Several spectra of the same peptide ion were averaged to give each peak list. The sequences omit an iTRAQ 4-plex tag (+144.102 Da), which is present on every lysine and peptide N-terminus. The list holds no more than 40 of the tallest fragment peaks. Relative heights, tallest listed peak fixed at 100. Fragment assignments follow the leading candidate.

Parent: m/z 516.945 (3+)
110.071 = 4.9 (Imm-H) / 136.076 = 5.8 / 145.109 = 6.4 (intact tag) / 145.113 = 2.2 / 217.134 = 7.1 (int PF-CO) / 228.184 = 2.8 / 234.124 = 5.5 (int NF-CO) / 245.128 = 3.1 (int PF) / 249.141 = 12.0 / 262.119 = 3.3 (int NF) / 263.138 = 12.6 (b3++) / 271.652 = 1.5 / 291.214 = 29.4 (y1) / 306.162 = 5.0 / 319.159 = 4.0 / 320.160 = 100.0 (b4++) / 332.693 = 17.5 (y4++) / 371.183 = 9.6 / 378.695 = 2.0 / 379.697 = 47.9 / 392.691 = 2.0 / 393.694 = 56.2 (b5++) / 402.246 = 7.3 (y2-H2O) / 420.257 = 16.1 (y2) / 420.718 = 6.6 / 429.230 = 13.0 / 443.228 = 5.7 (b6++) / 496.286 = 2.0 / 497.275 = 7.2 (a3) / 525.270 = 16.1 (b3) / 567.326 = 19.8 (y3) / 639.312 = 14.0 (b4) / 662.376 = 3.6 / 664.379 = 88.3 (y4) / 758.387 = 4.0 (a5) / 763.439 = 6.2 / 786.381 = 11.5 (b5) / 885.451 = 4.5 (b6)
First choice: GWHNFVPFEK
Estimated probability: 0.99
Next best: -
Elemental formula: C70[13C]6H105N17[15N]2O16
Calculated mass: 1547.8129 Da
Explained intensity: 78%
Bonds covered: 7 of 9
Stretches of unproven order: G1-H3

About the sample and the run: The sample analysed here came from Plasmodium falciparum. The data were collected using HCD fragmentation.